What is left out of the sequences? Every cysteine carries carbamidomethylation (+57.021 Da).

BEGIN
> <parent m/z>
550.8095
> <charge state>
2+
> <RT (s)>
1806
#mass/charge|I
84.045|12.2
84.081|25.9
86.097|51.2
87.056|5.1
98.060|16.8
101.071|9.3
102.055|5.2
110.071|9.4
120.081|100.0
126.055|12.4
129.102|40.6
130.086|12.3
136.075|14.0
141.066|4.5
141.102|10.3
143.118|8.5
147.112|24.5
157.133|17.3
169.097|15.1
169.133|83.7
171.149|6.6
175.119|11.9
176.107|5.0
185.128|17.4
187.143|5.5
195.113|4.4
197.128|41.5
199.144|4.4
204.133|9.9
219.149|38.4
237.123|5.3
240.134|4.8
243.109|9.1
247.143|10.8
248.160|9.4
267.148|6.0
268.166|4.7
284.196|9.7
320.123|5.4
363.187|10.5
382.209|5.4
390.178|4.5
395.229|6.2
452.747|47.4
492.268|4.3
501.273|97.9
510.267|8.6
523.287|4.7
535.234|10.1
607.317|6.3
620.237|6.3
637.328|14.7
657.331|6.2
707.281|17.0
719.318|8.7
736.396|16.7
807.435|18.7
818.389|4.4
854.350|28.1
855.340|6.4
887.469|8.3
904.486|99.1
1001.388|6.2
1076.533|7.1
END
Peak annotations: 147.11 -> y1 +K | 248.16 -> y2 +T | 395.23 -> y3 +F | 523.29 -> y4 +Q | 637.33 -> y5 +N | 736.40 -> y6 +V | 807.44 -> y7 +A | 904.49 -> y8 +P | 452.75 -> y8^2+ | 501.27 -> y9^2+ +P | 197.13 -> b2 +VP | 129.10 -> y1-H2O | 130.09 -> y1-NH3 | 492.27 -> y9-H2O^2+ | 169.13 -> a2 | 141.10 -> internal PA-CO | 169.10 -> internal PA | 195.11 -> internal PP | 243.11 -> internal NQ | 268.17 -> internal PAV | 382.21 -> internal PAVN | 390.18 -> internal NQF | 510.27 -> internal PAVNQ | 607.32 -> internal PPAVNQ | 657.33 -> internal PAVNQF | 84.05 -> immonium Q-NH3 | 84.08 -> immonium K-NH3 | 87.06 -> immonium N | 101.07 -> immonium Q | 120.08 -> immonium F
Best hit: VPPAVNQFTK
Reliability: confident
Modified residues: none; Precursor error: +1.7 ppm; Intensity explained: 66%; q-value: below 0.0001; From protein: 60S ribosomal protein L7a (PHATRDRAFT_23079, B7GA10); Organism: Phaeodactylum tricornutum; Observed mass: 1099.604 Da; Residues the ladder does not order: none

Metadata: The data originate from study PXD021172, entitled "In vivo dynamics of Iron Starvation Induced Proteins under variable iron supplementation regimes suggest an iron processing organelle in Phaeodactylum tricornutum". This sample is of Phaeodactylum tricornutum origin. Sample details: material: cells. The protein sample was treated with trypsin for digestion. The measurements were made on Q Exactive Plus.